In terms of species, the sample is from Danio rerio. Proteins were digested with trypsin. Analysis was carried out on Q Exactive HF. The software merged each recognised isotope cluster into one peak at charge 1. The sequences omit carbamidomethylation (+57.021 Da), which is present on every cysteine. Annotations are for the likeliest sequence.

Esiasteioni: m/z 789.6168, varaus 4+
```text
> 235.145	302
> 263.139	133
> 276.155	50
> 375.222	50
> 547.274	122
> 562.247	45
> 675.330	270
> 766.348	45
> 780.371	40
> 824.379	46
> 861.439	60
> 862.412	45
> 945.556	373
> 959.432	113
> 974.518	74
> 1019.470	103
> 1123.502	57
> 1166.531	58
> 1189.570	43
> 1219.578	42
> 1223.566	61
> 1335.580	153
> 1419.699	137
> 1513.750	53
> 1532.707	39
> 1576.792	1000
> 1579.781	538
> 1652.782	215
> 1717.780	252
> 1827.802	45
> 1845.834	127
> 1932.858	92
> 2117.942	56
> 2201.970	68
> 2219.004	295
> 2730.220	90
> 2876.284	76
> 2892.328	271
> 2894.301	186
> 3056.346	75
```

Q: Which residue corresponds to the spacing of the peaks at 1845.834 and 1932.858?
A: The separation is 87.024, consistent with serine (S) at residue mass 87.032.

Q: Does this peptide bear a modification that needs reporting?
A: Nope.

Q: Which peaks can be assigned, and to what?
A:
276.155 → y2 +EK
375.222 → y3 +V
547.274 → y5 +GD
675.330 → y7 +GA
766.348 → y16^2
1717.780 → y17 +W
1845.834 → y18 +Q
1932.858 → y19 +S
2117.942 → y21 +NA
2219.004 → y22 +T
1166.531 → y23^2 +I
2730.220 → y26 +FNH
3056.346 → y28 +YY
1019.470 → y28^3
263.139 → b2 +VY
824.379 → b6
1223.566 → b10
1827.802 → y18-18
2201.970 → y22-17
2876.284 → y27-17
235.145 → a2

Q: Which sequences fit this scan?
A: VYYFNHITNASQWERPSGSGADGAGDVEK
Conf.: 0.99